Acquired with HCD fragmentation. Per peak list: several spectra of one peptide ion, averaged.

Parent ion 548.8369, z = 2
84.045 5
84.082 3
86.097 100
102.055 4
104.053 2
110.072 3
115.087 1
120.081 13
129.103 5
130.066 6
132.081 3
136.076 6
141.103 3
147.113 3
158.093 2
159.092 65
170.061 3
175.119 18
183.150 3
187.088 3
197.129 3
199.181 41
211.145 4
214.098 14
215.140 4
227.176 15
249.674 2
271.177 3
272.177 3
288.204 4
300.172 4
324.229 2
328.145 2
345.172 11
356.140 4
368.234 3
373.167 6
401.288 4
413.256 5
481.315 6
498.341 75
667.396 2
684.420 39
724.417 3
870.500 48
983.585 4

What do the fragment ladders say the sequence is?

Precursor record: m/z 548.8369 | charge 2+ | neutral mass 1095.659 Da.

y series, C-terminal end first, starting from the mass of water plus a proton (19.018):
y1 175.119: +156.101 = R
y2 288.204: +113.085 = L/I
y3 401.288: +113.084 = L/I
y4 498.341: +97.053 = P
y5 684.420: +186.079 = W
y6 870.500: +186.080 = W
y7 983.585: +113.085 = L/I
The gap from the last y ion to the whole peptide (MH+) is 113.08, which corresponds to L/I

b ions in order from the N-terminus, measured from a proton (1.007):
b2 227.176: +226.169 = a gap consistent with L/I + L/I
b3 413.256: +186.080 = W

We match the spectrum to LLWWPLLR, calculated mass 1095.659 Da. The steps do not tell L from I, so the letters chosen there are not shown by the ladders.

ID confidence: 0.99
Labelled peaks:
- 86.097: immonium L/I
- 158.093: y1-NH3
- 159.092: immonium W
- 175.119: y1
- 183.150: PL-CO internal
- 199.181: a2
- 211.145: PL internal
- 227.176: b2
- 249.674: y4²⁺
- 271.177: y2-NH3
- 272.177: LW-CO internal
- 288.204: y2
- 300.172: LW internal
- 324.229: PLL internal
- 345.172: WW-CO internal
- 373.167: WW internal
- 401.288: y3
- 413.256: b3
- 481.315: y4-NH3
- 498.341: y4
- 667.396: y5-NH3
- 684.420: y5
- 870.500: y6
- 983.585: y7